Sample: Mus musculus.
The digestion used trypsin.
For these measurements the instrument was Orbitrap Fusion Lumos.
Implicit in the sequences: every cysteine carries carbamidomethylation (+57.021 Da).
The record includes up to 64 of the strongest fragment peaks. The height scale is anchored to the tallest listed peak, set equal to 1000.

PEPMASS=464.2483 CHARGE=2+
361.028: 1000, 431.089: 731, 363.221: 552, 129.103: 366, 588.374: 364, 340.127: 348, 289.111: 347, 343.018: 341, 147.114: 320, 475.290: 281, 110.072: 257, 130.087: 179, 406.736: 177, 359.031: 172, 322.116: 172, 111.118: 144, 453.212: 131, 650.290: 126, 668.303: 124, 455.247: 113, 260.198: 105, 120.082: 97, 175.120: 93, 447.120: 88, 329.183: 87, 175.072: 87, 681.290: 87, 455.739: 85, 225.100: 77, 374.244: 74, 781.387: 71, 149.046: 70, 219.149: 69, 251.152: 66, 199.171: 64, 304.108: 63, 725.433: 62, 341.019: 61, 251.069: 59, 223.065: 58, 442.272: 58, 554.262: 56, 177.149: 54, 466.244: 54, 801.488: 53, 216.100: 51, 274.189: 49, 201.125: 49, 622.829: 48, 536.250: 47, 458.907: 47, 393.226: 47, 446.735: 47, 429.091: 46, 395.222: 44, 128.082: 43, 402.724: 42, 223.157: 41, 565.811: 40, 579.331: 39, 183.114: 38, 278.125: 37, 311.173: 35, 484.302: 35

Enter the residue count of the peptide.
Length: 8 residues.

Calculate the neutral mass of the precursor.
M = (m/z − 1.00728) × 2 = 926.482 Da.

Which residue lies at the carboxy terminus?
Lysine, symbol K.

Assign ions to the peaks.
147.114 is y1; 260.198 is y2; 374.244 is y3; 475.290 is y4; 588.374 is y5; 725.433 is y6; 363.221 is y6 2+; 406.736 is y7 2+; 340.127 is b3; 453.212 is b4; 554.262 is b5; 668.303 is b6; 781.387 is b7; 129.103 is y1-H2O; 130.087 is y1-NH3; 322.116 is b3-H2O; 536.250 is b5-H2O; 650.290 is b6-H2O; 175.072 is a2; 455.247 is prec-H2O 2+; 455.739 is prec-NH3 2+; 216.100 is internal TN; 223.157 is internal HI-CO; 225.100 is internal SH; 251.152 is internal HI; 311.173 is internal ITN-H2O; 329.183 is internal ITN; 466.244 is internal HITN; 110.072 is H immonium

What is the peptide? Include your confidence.
DSHITNLK
Probability: 0.99